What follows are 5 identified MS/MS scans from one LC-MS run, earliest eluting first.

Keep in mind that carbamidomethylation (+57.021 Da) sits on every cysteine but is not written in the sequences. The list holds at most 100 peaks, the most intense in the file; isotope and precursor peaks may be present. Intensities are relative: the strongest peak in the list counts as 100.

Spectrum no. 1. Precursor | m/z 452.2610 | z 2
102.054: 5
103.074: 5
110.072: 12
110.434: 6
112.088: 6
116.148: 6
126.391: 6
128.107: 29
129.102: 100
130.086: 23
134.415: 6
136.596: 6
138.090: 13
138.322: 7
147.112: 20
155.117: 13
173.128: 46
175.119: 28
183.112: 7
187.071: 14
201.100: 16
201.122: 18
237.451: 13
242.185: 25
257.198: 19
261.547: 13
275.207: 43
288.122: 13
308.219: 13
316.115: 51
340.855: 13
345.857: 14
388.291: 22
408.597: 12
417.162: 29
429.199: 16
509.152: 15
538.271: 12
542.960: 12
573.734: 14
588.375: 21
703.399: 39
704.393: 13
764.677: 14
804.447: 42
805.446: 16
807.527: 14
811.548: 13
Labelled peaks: 147.11 = y1+ +K; 275.21 = y2+ +K; 388.29 = y3+ +I; 588.38 = y5+ +AE; 703.40 = y6+ +D; 804.45 = y7+ +T; 201.12 = b2+ +VT; 129.10 = y1-H2O+; 130.09 = y1-NH3+; 257.20 = y2-H2O+; 183.11 = b2-H2O+; 173.13 = a2+; 316.12 = internal-DAE; 417.16 = internal-TDAE; 429.20 = internal-DAEI; 102.05 = E immonium; 805.45 = y7+ isotope
Putative peptide: VTDAEIKK [0.99]
Precursor mass error: +0.2 ppm
Precursor neutral mass: 902.507 Da

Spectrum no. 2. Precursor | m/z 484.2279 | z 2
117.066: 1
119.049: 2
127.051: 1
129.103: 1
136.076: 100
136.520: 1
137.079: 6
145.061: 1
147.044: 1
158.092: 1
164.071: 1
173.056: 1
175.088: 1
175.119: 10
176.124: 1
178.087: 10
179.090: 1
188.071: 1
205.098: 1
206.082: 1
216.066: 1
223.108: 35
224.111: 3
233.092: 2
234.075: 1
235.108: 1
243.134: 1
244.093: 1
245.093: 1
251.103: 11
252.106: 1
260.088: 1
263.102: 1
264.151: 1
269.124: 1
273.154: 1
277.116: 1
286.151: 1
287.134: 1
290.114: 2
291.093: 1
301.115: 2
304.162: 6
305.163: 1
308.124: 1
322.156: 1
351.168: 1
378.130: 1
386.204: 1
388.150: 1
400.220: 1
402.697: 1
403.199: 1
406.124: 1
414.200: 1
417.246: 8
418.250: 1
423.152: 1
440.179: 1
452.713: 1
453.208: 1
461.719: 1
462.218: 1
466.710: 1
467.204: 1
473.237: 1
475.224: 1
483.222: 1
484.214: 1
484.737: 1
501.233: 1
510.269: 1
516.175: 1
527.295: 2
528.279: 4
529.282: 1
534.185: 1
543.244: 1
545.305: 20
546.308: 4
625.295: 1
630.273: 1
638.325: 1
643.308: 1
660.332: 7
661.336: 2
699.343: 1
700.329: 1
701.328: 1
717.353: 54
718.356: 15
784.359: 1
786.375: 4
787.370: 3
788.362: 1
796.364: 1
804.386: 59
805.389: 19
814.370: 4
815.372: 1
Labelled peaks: 175.12 = y1+ +R; 304.16 = y2+ +E; 417.25 = y3+ +L; 545.31 = y4+ +Q; 273.15 = y4++; 660.33 = y5+ +D; 717.35 = y6+ +G; 804.39 = y7+ +S; 402.70 = y7++; 251.10 = b2+ +YS; 308.12 = b3+ +G; 423.15 = b4+ +D; 158.09 = y1-NH3+; 286.15 = y2-H2O+; 287.13 = y2-NH3+; 400.22 = y3-NH3+; 527.30 = y4-H2O+; 528.28 = y4-NH3+; 264.15 = y4-H2O++; 643.31 = y5-NH3+; 322.16 = y5-NH3++; 699.34 = y6-H2O+; 700.33 = y6-NH3+; 786.38 = y7-H2O+; 233.09 = b2-H2O+; 290.11 = b3-H2O+; 534.19 = b5-NH3+; 223.11 = a2+; 475.22 = parent-H2O++; 117.07 = internal-SG-CO; 127.05 = internal-SG-H2O; 145.06 = internal-SG; 173.06 = internal-GD; 243.13 = internal-LE; 244.09 = internal-DQ; 260.09 = internal-SGD; 301.12 = internal-GDQ; 388.15 = internal-SGDQ; 414.20 = internal-GDQL; 136.08 = Y immonium; 137.08 = Y immonium isotope; 176.12 = y1+ isotope; 224.11 = a2+ isotope; 252.11 = b2+ isotope; 305.16 = y2+ isotope; 403.20 = y7++ isotope; 418.25 = y3+ isotope; 529.28 = y4-NH3+ isotope; 546.31 = y4+ isotope; 661.34 = y5+ isotope; 701.33 = y6-NH3+ isotope; 718.36 = y6+ isotope; 805.39 = y7+ isotope
Putative peptide: YSGDQLER [0.99]
Precursor mass error: +0.6 ppm
Precursor neutral mass: 966.441 Da

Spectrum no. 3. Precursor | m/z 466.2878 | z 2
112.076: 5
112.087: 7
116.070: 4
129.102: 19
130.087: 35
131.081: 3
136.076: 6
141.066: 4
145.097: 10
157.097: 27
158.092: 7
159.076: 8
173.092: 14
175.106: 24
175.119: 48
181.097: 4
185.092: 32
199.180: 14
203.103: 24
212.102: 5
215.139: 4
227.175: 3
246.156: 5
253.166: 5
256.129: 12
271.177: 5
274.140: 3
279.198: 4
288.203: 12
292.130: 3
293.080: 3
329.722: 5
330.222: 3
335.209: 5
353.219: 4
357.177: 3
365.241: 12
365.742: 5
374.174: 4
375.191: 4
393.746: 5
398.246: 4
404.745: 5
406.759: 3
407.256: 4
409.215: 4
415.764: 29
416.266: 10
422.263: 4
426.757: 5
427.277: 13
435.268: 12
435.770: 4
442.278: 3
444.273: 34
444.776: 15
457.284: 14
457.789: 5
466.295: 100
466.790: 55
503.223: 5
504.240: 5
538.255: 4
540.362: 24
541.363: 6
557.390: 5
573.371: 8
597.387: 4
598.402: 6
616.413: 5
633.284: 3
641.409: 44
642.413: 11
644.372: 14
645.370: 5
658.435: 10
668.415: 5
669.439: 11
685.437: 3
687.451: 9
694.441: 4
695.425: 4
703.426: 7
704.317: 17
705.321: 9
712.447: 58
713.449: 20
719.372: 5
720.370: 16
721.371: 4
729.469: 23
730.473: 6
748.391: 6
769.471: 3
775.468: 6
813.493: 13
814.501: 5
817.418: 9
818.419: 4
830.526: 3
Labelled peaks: 175.12 = y1+ +R; 288.20 = y2+ +I; 557.39 = y4+ +LR; 279.20 = y4++; 658.44 = y5+ +T; 329.72 = y5++; 729.47 = y6+ +A; 365.24 = y6++; 830.53 = y7+ +T; 415.76 = y7++; 203.10 = b2+ +TT; 274.14 = b3+ +A; 375.19 = b4+ +T; 644.37 = b6+ +LR; 158.09 = y1-NH3+; 271.18 = y2-NH3+; 427.28 = y3-NH3+; 540.36 = y4-NH3+; 641.41 = y5-NH3+; 712.45 = y6-NH3+; 813.49 = y7-NH3+; 406.76 = y7-H2O++; 185.09 = b2-H2O+; 256.13 = b3-H2O+; 357.18 = b4-H2O+; 175.11 = a2+; 457.28 = parent-H2O++; 145.10 = internal-TA-CO; 173.09 = internal-TA; 215.14 = internal-TL; 442.28 = internal-ATLR; 112.09 = R-NH3 immonium; 330.22 = y5++ isotope; 365.74 = y6++ isotope; 416.27 = y7++ isotope; 457.79 = parent-H2O++ isotope; 541.36 = y4-NH3+ isotope; 642.41 = y5-NH3+ isotope; 645.37 = b6+ isotope; 713.45 = y6-NH3+ isotope; 730.47 = y6+ isotope; 814.50 = y7-NH3+ isotope
Putative peptide: TTATLRIR [0.99]
Precursor mass error: -0.0 ppm
Precursor neutral mass: 930.561 Da

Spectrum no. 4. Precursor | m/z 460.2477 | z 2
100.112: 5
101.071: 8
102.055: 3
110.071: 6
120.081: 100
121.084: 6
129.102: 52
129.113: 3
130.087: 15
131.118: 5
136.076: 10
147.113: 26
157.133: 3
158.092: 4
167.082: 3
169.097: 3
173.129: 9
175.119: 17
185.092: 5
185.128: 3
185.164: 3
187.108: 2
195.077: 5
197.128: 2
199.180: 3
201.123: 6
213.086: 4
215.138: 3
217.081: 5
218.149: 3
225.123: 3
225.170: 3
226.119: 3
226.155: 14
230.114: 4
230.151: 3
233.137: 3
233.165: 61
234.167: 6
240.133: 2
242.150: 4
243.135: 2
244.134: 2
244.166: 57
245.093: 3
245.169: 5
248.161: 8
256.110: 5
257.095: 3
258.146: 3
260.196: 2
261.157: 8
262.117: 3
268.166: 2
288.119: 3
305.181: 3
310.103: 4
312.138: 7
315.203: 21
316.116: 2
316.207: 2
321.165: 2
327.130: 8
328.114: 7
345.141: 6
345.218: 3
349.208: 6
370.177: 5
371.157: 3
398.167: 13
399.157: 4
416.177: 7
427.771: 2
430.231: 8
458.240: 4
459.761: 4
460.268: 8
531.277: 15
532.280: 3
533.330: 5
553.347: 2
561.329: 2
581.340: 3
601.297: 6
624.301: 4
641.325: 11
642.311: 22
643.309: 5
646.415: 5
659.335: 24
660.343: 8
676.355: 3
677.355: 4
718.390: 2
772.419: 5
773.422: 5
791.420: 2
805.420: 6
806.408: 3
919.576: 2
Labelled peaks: 147.11 = y1+ +K; 244.17 = y2+ +P; 315.20 = y3+ +A; 430.23 = y4+ +D; 531.28 = y5+ +T; 659.34 = y6+ +Q; 772.42 = y7+ +I; 261.16 = b2+ +FI; 129.10 = y1-H2O+; 130.09 = y1-NH3+; 226.16 = y2-H2O+; 641.33 = y6-H2O+; 642.31 = y6-NH3+; 321.17 = y6-H2O++; 233.17 = a2+; 169.10 = internal-AP; 217.08 = internal-TD; 230.11 = internal-QT; 242.15 = internal-IQ; 288.12 = internal-TDA; 327.13 = internal-QTD-H2O; 345.14 = internal-QTD; 416.18 = internal-QTDA; 101.07 = Q immonium; 120.08 = F immonium; 121.08 = F immonium isotope; 234.17 = a2+ isotope; 245.17 = y2+ isotope; 316.21 = y3+ isotope; 532.28 = y5+ isotope; 643.31 = y6-NH3+ isotope; 660.34 = y6+ isotope
Putative peptide: FIQTDAPK [0.99]
Precursor mass error: -0.3 ppm
Precursor neutral mass: 918.481 Da

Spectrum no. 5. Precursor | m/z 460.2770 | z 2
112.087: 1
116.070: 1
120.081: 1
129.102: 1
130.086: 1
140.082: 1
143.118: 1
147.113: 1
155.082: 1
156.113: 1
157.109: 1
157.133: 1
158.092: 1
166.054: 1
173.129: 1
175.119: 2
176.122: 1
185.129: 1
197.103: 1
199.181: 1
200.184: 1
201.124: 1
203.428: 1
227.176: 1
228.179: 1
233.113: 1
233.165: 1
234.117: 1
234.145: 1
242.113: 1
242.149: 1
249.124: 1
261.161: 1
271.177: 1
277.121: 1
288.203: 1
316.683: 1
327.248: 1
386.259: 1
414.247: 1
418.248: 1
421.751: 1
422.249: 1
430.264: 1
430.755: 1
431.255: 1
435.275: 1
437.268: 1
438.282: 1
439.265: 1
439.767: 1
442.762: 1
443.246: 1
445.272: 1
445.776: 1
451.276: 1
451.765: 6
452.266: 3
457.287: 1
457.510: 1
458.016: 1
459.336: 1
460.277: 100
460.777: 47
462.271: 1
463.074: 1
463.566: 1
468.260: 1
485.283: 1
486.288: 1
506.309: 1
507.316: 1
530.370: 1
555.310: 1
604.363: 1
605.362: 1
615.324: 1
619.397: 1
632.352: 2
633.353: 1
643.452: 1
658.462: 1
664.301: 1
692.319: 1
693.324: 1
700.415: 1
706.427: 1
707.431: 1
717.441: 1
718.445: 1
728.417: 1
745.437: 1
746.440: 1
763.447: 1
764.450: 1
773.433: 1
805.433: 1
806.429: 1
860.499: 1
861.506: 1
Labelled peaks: 175.12 = y1+ +R; 288.20 = y2+ +I; 435.28 = y3+ +F; 506.31 = y4+ +A; 619.40 = y5+ +L; 706.43 = y6+ +S; 763.45 = y7+ +G; 414.25 = b4+; 485.28 = b5+ +A; 632.35 = b6+ +F; 316.68 = b6++; 745.44 = b7+ +I; 157.11 = y1-H2O+; 158.09 = y1-NH3+; 271.18 = y2-NH3+; 418.25 = y3-NH3+; 197.10 = b2-NH3+; 468.26 = b5-NH3+; 615.32 = b6-NH3+; 728.42 = b7-NH3+; 457.29 = a5+; 717.44 = a7+; 451.28 = parent-H2O++; 451.77 = parent-NH3++; 460.28 = parent++; 157.13 = internal-LA-CO; 173.13 = internal-SL-CO; 185.13 = internal-LA; 201.12 = internal-SL; 233.17 = internal-FI-CO; 261.16 = internal-FI; 112.09 = R-NH3 immonium; 120.08 = F immonium; 176.12 = y1+ isotope; 452.27 = parent-NH3++ isotope; 460.78 = parent++ isotope; 486.29 = b5+ isotope; 507.32 = y4+ isotope; 633.35 = b6+ isotope; 707.43 = y6+ isotope; 718.45 = a7+ isotope; 746.44 = b7+ isotope; 764.45 = y7+ isotope
Putative peptide: RGSLAFIR [0.99]
Precursor mass error: -0.5 ppm
Precursor neutral mass: 918.539 Da

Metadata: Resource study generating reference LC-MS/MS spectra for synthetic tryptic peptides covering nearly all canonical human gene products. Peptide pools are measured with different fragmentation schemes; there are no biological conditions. Recorded for this sample: run type: standard. The experiment used HCD for fragmentation. Source: synthetic peptides.